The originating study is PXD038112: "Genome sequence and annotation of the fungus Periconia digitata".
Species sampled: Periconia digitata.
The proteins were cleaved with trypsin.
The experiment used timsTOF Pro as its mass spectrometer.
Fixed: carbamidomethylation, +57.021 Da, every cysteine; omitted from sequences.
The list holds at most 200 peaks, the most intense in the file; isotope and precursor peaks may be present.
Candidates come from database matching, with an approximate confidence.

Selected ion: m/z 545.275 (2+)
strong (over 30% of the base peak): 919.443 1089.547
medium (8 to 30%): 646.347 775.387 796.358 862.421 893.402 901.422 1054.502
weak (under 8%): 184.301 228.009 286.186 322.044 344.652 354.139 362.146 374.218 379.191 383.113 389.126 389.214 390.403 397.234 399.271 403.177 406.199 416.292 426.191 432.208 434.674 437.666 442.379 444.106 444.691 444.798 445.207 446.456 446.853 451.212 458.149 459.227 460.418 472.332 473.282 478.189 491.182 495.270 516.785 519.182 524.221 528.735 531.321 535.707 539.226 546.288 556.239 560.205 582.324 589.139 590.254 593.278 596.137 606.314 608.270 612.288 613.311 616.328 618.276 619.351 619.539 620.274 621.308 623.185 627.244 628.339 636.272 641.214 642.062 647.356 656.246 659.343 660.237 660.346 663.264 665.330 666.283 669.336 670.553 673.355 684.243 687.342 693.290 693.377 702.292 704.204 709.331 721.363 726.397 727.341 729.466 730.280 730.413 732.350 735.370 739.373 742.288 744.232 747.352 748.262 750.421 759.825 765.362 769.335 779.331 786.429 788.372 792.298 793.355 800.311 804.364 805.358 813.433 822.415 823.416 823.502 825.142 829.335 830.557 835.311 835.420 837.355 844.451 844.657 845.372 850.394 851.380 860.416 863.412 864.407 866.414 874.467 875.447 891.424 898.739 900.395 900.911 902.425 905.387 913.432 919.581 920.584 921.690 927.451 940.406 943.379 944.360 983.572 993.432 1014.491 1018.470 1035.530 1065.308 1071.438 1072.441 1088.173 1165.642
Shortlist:
1. GLGSEDDLKR - 0.99
Mods: none; Monoisotopic mass: 1088.5462 Da; Explained intensity: 53%; Bond coverage: 6 of 9; Species: Periconia digitata; Order not fixed by the main ion series: G1-L2, L8-R10
Labelled peaks: y_2-NH3 286.186 | y_6-H2O 2+ 379.191 | int(GSED) 389.126 | y_3-NH3 399.271 | y_3 416.292 | b_5-H2O 426.191 | y_4 531.321 | y_5-H2O 628.339 | y_5 646.347 | y_5 iso1 647.356 | b_7-H2O 656.246 | b_8-H2O 769.335 | y_6 775.387 | y_7 862.421 | y_8-H2O 901.422 | y_8-H2O iso1 902.425 | y_8 919.443 | prec 1089.547